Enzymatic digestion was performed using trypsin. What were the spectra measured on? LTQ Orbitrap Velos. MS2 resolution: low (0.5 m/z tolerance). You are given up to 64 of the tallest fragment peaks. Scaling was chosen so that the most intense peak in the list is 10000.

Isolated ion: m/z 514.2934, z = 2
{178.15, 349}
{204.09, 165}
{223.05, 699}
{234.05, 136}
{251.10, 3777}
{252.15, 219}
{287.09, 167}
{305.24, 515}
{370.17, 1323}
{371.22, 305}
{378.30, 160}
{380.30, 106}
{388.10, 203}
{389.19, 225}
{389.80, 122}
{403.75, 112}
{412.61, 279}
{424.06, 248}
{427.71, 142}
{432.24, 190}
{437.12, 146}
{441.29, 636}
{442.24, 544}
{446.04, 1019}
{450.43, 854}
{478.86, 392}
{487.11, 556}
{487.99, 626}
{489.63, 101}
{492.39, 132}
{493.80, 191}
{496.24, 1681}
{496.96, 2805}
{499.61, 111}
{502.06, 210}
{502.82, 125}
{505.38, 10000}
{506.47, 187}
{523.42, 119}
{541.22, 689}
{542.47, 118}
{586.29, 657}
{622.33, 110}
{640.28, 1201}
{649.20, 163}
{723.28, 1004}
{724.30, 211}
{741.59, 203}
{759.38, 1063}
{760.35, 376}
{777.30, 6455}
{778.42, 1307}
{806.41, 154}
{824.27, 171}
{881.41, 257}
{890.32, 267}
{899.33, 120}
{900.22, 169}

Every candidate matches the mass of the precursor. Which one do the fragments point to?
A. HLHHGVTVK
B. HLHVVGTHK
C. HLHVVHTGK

C, which is HLHVVHTGK. Matched b and y ions: 11 for A, 13 for B and 18 for C.

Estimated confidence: almost certain, 99%
Peak labels: 505.38: precursor-H2O++; 777.30: y7; 251.10: b2; 370.17: b3-H2O; 778.42: y7 13C; 640.28: y6; 759.38: y7-H2O; 446.04: y8++; 723.28: b6; 223.05: a2; 541.22: y5; 586.29: b5; 487.11: b4; 305.24: y3; 371.22: b3-H2O 13C; 412.61: b7++; 890.32: y8; 881.41: b8; 424.06: y4-H2O; 389.19: y7++; 724.30: b6 13C; 388.10: b3